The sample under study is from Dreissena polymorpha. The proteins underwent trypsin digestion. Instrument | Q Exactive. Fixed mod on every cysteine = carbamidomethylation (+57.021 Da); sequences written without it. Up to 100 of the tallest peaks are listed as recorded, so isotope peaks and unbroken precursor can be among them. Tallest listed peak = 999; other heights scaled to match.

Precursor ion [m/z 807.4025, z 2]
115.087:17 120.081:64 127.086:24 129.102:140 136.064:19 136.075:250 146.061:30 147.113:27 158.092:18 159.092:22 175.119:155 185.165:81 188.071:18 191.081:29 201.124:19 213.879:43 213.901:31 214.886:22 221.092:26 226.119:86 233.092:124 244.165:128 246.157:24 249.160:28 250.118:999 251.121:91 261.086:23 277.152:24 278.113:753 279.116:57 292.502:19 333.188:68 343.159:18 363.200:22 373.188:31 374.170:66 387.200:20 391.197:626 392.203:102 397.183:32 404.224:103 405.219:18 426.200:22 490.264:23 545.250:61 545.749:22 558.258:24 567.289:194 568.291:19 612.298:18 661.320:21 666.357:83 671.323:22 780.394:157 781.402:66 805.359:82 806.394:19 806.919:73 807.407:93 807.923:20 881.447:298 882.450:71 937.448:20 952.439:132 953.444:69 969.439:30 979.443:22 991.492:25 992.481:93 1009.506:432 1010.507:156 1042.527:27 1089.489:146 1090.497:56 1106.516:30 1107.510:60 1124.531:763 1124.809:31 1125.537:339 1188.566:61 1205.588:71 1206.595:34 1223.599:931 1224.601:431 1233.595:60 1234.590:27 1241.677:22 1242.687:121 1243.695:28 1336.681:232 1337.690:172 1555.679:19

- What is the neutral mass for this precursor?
  The m/z less the proton mass (1.00728), all multiplied by 2, is 1612.790 Da.

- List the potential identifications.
    NYIVDQTNVYASAR [99%]

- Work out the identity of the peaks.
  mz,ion
250.12,a2
1223.60,y11
1124.53,y10
278.11,b2
391.20,b3
1009.51,y9
1224.60,y11 isotope
1125.54,y10 isotope
881.45,y8
136.08,immonium Y
1336.68,y12
567.29,y5
1337.69,y12 isotope
780.39,y7
1010.51,y9 isotope
175.12,y1
404.22,y4
392.20,b3 isotope
992.48,y9-17
251.12,a2 isotope
666.36,y6
882.45,y8 isotope
1205.59,y11-18
333.19,y3
781.40,y7 isotope
374.17,b3-17
1107.51,y10-17
279.12,b2 isotope
1206.60,y11-18 isotope
373.19,b3-18
1106.52,y10-18
249.16,internal-YI-28
991.49,y9-18
277.15,internal-YI
246.16,y2
490.26,b4
261.09,b2-17
363.20,a3
387.20,y4-17
568.29,y5 isotope
612.30,y11(2+)
343.16,internal-VDQ
158.09,y1-17

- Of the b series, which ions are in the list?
  b2, b3 and b4.

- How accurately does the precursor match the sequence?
  Theoretical m/z 807.3995; mass error +3.7 ppm.